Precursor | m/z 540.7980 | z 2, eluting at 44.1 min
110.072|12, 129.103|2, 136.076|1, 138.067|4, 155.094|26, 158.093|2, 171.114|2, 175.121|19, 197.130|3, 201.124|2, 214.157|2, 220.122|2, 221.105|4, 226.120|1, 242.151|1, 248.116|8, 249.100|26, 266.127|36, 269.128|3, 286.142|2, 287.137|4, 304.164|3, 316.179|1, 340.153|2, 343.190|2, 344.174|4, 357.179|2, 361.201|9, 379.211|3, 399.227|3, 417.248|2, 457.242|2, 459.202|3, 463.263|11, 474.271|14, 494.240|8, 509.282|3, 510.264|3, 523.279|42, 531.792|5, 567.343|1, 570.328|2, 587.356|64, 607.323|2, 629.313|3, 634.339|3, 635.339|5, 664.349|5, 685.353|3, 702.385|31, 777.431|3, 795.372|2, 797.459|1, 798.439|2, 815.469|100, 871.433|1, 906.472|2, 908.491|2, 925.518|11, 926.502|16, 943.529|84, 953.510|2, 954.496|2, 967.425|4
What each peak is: y1 +R at 175.121, y2 +E at 304.164, y3 +I at 417.248, y4 +G at 474.271, y5 +L at 587.356, y6 +D at 702.385, y7 +L at 815.469, y8 +Q at 943.529, b2 +HQ at 266.127, b3 +L at 379.211, b4 +D at 494.240, b5 +L at 607.323, b6 +G at 664.349, b7 +I at 777.431, b8 +E at 906.472, y1-NH3 at 158.093, y2-NH3 at 287.137, y4-NH3 at 457.242, y5-NH3 at 570.328, y6-NH3 at 685.353, y7-H2O at 797.459, y7-NH3 at 798.439, y8-H2O at 925.518, y8-NH3 at 926.502, y8-H2O++ at 463.263, b2-H2O at 248.116, b2-NH3 at 249.100, b3-H2O at 361.201, precursor-H2O++ at 531.792, int LG at 171.114, int QL-CO at 214.157, int QL at 242.151, int DLG at 286.142, int QLD at 357.179, int LDLG at 399.227, imm. H at 110.072
Putative peptide: HQLDLGIER
Conf.: almost certain
Alternatives: none
Modified residues: none; Molecular formula: C46H77N15O15; Error: +8.4 ppm; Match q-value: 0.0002; Neutral mass: 1079.581 Da; Order not shown by the fragments: none

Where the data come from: Proteolysis: trypsin. Spectra were acquired by HCD fragmentation; the instrument was Orbitrap Fusion Lumos.